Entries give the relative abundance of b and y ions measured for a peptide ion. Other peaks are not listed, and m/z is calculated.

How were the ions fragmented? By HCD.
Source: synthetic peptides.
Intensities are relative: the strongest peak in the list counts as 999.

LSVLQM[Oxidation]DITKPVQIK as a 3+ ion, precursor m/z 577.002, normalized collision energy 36
mz 147.113, I 310, ion y_1 / mz 201.123, I 470, ion b_2 / mz 260.197, I 250, ion y_2 / mz 300.192, I 150, ion b_3
mz 388.255, I 120, ion y_3 / mz 463.805, I 40, ion y_8++ / mz 487.324, I 50, ion y_4 / mz 521.319, I 40, ion y_9++
mz 584.377, I 999, ion y_5 / mz 594.836, I 200, ion y_10++ / mz 658.866, I 160, ion y_11++ / mz 712.472, I 250, ion y_6
mz 715.408, I 310, ion y_12++ / mz 764.942, I 70, ion y_13++ / mz 803.397, I 20, ion b_7 / mz 808.458, I 70, ion y_14++
mz 813.519, I 400, ion y_7 / mz 926.603, I 140, ion y_8 / mz 1041.630, I 230, ion y_9 / mz 1188.666, I 170, ion y_10
mz 1316.724, I 20, ion y_11

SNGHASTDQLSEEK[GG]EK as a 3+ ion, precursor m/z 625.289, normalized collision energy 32
mz 147.113, I 80, ion y_1 / mz 202.082, I 30, ion b_2 / mz 276.155, I 40, ion y_2 / mz 385.657, I 100, ion b_8++
mz 396.163, I 60, ion b_4 / mz 449.686, I 130, ion b_9++ / mz 467.200, I 100, ion b_5 / mz 506.228, I 40, ion b_10++
mz 518.293, I 150, ion y_3 / mz 549.744, I 20, ion b_11++ / mz 554.232, I 50, ion b_6 / mz 647.336, I 250, ion y_4
mz 655.279, I 60, ion b_7 / mz 770.306, I 280, ion b_8 / mz 776.378, I 290, ion y_5 / mz 863.411, I 999, ion y_6
mz 898.365, I 589, ion b_9 / mz 976.495, I 220, ion y_7 / mz 1011.449, I 60, ion b_10

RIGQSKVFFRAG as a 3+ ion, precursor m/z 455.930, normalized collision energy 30
mz 147.076, I 20, ion y_2 / mz 270.192, I 20, ion b_2 / mz 299.161, I 30, ion y_5++ / mz 303.178, I 40, ion y_3
mz 327.214, I 50, ion b_3 / mz 335.703, I 40, ion b_6++ / mz 348.695, I 10, ion y_6++ / mz 385.238, I 290, ion b_7++
mz 412.742, I 20, ion y_7++ / mz 450.246, I 350, ion y_4 / mz 455.272, I 300, ion b_4 / mz 456.259, I 999, ion y_8++
mz 458.772, I 30, ion b_8++ / mz 542.305, I 370, ion b_5 / mz 548.799, I 10, ion y_10++ / mz 597.314, I 949, ion y_5
mz 670.399, I 270, ion b_6 / mz 696.383, I 579, ion y_6 / mz 769.468, I 20, ion b_7 / mz 824.478, I 30, ion y_7
mz 911.510, I 10, ion y_8

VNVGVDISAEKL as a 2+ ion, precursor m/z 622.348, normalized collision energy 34
mz 214.119, I 999, ion b_2 / mz 260.197, I 170, ion y_2 / mz 313.187, I 60, ion b_3 / mz 370.208, I 60, ion b_4
mz 389.239, I 60, ion y_3 / mz 460.277, I 70, ion y_4 / mz 547.309, I 150, ion y_5 / mz 660.393, I 80, ion y_6
mz 775.420, I 150, ion y_7 / mz 874.488, I 50, ion y_8 / mz 931.509, I 270, ion y_9 / mz 1030.578, I 120, ion y_10
mz 1144.621, I 40, ion y_11

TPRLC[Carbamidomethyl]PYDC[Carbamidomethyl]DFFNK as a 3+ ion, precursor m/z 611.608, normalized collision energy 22
mz 147.113, I 70, ion y_1 / mz 199.108, I 20, ion b_2 / mz 261.156, I 160, ion y_2 / mz 314.665, I 440, ion b_5++
mz 355.209, I 30, ion b_3 / mz 363.192, I 290, ion b_6++ / mz 408.224, I 160, ion y_3 / mz 415.679, I 170, ion y_6++
mz 444.723, I 370, ion b_7++ / mz 468.293, I 80, ion b_4 / mz 473.192, I 140, ion y_7++ / mz 502.237, I 659, ion b_8++
mz 555.293, I 180, ion y_4 / mz 582.252, I 140, ion b_9++ / mz 603.250, I 659, ion y_9++ / mz 628.324, I 999, ion b_5
mz 639.766, I 150, ion b_10++ / mz 670.320, I 260, ion y_5 / mz 683.266, I 40, ion y_10++ / mz 713.300, I 100, ion b_11++
mz 725.376, I 20, ion b_6 / mz 786.834, I 70, ion b_12++ / mz 817.858, I 30, ion y_12++ / mz 830.350, I 460, ion y_6
mz 843.856, I 30, ion b_13++ / mz 866.385, I 60, ion y_13++ / mz 888.440, I 130, ion b_7 / mz 945.377, I 869, ion y_7
mz 1003.467, I 90, ion b_8 / mz 1108.440, I 80, ion y_8 / mz 1205.493, I 140, ion y_9 / mz 1278.524, I 10, ion b_10